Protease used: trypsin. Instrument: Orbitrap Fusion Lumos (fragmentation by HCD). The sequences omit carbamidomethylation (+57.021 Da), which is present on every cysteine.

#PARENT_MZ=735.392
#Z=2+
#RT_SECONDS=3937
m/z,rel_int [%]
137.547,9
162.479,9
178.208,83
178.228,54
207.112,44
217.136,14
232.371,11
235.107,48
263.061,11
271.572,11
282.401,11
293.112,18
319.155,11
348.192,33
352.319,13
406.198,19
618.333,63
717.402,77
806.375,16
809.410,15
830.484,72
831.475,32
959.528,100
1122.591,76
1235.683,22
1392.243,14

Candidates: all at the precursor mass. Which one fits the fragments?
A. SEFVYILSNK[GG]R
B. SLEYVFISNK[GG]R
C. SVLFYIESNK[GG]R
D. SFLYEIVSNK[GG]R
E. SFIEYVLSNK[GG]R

Option D. Matched b and y fragment ions: 1 for A, 1 for B, 1 for C, 8 for D and 6 for E.

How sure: 0.99
Ions assigned: a2 (207.112), b2 (235.107), internal-YE (293.112), b3 (348.192), internal-LYE (406.198), y4 (618.333), y5 (717.402), y6 (830.484), y7 (959.528), y8 (1122.591), y9 (1235.683)